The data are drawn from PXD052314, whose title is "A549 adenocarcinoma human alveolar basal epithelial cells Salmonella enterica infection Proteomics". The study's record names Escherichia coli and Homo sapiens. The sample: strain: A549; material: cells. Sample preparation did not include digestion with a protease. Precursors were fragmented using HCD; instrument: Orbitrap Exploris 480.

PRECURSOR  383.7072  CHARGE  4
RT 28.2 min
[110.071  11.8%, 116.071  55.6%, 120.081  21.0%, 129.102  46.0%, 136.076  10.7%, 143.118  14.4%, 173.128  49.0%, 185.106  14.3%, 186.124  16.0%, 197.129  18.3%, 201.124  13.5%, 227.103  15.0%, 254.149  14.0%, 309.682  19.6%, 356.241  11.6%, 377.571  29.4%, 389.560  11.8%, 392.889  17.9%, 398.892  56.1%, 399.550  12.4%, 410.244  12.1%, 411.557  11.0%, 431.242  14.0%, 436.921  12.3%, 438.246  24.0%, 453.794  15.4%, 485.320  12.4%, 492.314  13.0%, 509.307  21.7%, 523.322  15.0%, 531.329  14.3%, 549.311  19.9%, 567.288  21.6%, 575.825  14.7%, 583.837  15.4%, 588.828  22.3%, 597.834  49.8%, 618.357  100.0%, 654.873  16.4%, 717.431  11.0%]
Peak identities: [(309.682, "y5++"), (411.557, "y10+++"), (438.246, "b4-H2O"), (485.320, "internal SLRK"), (531.329, "y4"), (567.288, "b5-H2O"), (618.357, "y5"), (717.431, "y6")]
Best hit: EGIREETVSLRKD
Posterior probability: 90%
Chemical formula: C63H110N20O24 | Share of listed intensity explained: 24% | Bond coverage: 4 of 12 | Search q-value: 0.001 | Protein match: Proteasome subunit beta type-1 (PSMB1, P20618) | Location: 229-241 | Order not shown by the fragments: E1-I3, R4-T7, L10-D13